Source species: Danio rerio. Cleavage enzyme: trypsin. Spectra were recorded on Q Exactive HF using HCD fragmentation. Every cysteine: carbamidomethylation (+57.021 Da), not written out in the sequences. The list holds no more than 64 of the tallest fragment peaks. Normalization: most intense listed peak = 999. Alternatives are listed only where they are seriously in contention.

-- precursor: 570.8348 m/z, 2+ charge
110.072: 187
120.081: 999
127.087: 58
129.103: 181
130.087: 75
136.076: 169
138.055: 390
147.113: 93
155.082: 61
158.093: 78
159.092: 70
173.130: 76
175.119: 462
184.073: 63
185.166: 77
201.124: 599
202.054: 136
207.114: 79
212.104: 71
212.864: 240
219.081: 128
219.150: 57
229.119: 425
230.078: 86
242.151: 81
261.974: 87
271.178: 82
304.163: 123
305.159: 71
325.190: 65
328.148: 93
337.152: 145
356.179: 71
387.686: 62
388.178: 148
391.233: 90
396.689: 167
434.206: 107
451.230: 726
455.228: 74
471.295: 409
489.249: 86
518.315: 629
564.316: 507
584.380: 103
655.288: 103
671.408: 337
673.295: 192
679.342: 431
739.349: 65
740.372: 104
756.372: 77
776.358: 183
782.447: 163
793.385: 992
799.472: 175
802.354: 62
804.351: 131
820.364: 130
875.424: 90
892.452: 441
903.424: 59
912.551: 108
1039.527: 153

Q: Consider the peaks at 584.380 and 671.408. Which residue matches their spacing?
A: The spacing of 87.028 matches serine (S), whose residue mass is 87.032.

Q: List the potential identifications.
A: DLLQSLPNLK
Assignment confidence: 0.99

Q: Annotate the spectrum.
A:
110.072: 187 unassigned
120.081: 999 unassigned
127.087: 58 unassigned
129.103: 181 y1-H2O
130.087: 75 y1-NH3
136.076: 169 unassigned
138.055: 390 unassigned
147.113: 93 y1
155.082: 61 unassigned
158.093: 78 unassigned
159.092: 70 unassigned
173.130: 76 unassigned
175.119: 462 unassigned
184.073: 63 unassigned
185.166: 77 unassigned
201.124: 599 a2
202.054: 136 unassigned
207.114: 79 unassigned
212.104: 71 unassigned
212.864: 240 unassigned
219.081: 128 unassigned
219.150: 57 unassigned
229.119: 425 b2
230.078: 86 unassigned
242.151: 81 unassigned
261.974: 87 unassigned
271.178: 82 unassigned
304.163: 123 unassigned
305.159: 71 unassigned
325.190: 65 internal-LPN
328.148: 93 unassigned
337.152: 145 unassigned
356.179: 71 unassigned
387.686: 62 unassigned
388.178: 148 unassigned
391.233: 90 y7-H2O++
396.689: 167 unassigned
434.206: 107 unassigned
451.230: 726 unassigned
455.228: 74 unassigned
471.295: 409 y4
489.249: 86 unassigned
518.315: 629 unassigned
564.316: 507 unassigned
584.380: 103 y5
655.288: 103 unassigned
671.408: 337 y6
673.295: 192 unassigned
679.342: 431 unassigned
739.349: 65 unassigned
740.372: 104 unassigned
756.372: 77 unassigned
776.358: 183 unassigned
782.447: 163 y7-NH3
793.385: 992 unassigned
799.472: 175 y7
802.354: 62 unassigned
804.351: 131 unassigned
820.364: 130 unassigned
875.424: 90 unassigned
892.452: 441 unassigned
903.424: 59 unassigned
912.551: 108 y8
1039.527: 153 unassigned

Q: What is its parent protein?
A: Glyoxylate reductase/hydroxypyruvate reductase (zgc:136493, F1QW85), residues 83 to 92; number of other genes with the same peptide: 1.